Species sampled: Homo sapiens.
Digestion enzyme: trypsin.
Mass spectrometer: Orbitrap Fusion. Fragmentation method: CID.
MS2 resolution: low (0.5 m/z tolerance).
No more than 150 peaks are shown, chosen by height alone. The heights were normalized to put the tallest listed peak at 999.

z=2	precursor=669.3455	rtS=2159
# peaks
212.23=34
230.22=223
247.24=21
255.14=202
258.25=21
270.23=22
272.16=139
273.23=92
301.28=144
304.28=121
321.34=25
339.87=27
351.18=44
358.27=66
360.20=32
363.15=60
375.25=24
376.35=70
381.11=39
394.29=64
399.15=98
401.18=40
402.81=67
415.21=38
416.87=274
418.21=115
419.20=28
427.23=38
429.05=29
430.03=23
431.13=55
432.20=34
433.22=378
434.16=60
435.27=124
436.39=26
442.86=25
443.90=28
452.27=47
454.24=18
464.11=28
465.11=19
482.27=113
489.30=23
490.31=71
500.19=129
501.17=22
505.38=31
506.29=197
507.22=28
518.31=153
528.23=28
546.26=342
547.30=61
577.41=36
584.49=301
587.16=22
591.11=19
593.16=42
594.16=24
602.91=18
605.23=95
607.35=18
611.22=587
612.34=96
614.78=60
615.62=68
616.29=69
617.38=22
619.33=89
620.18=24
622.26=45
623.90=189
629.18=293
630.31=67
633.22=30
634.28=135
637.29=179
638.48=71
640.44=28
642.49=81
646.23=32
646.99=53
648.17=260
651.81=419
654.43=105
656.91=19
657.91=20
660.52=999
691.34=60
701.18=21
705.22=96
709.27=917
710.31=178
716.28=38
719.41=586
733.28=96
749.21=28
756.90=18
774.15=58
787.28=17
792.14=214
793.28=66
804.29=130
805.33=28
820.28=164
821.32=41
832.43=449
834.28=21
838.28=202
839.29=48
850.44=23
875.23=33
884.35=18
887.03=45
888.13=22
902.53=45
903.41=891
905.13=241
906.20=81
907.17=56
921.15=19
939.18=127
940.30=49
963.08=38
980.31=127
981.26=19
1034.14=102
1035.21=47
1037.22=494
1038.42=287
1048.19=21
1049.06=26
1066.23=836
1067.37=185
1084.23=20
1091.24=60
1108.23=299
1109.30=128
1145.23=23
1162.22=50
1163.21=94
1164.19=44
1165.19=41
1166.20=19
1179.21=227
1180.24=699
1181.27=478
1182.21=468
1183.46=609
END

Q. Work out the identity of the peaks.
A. y2-NH3 = 255.14; y2 = 272.16; b1 = 301.28; b2 = 358.27; y3-NH3 = 418.21; y3-NH3 iso1 = 419.20; y3 = 435.27; y3 iso1 = 436.39; a3 = 490.31; b3-H2O = 500.19; b3-H2O iso1 = 501.17; y4 = 506.29; y4 iso1 = 507.22; b3 = 518.31; b4-H2O = 587.16; b4 = 605.23; y5 = 619.33; y5 iso1 = 620.18; prec-H2O^2+ = 660.52; b5 = 719.41; y6 = 733.28; y7 = 820.28; y7 iso1 = 821.32; b6 = 832.43; b7 = 903.41; y8 = 980.31; y8 iso1 = 981.26; y9 = 1037.22; y9 iso1 = 1038.42; b8 = 1066.23; b8 iso1 = 1067.37

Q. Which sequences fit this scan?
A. [TMT6plex]-AGC[Carbamidomethyl]SNIAYPR (secure)

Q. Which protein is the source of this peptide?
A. Sodium/myo-inositol cotransporter (SLC5A3, P53794), residues 344 to 353.

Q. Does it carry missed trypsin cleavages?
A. None.